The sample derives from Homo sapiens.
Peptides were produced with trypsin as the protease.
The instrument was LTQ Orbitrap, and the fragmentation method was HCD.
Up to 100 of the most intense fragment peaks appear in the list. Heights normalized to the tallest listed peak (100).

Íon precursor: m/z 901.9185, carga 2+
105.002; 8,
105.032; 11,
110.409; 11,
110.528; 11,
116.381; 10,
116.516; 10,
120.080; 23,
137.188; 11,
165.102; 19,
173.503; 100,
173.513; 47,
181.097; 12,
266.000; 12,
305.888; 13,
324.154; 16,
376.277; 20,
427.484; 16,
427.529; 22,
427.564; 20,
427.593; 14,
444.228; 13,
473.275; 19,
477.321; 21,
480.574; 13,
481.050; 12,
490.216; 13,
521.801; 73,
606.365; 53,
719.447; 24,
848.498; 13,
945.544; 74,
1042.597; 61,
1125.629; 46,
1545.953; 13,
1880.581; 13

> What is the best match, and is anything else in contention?
(+42.01)-MFC(+57.02)VT(+79.97)PPELETK(+229.16) [0.99]

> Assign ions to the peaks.
120.080 imm F, 324.154 int(PPE), 376.277 y1, 473.275 y6^2, 477.321 y2, 521.801 y7^2, 606.365 y3, 719.447 y4, 848.498 y5, 945.544 y6, 1042.597 y7, 1125.629 y8-H3PO4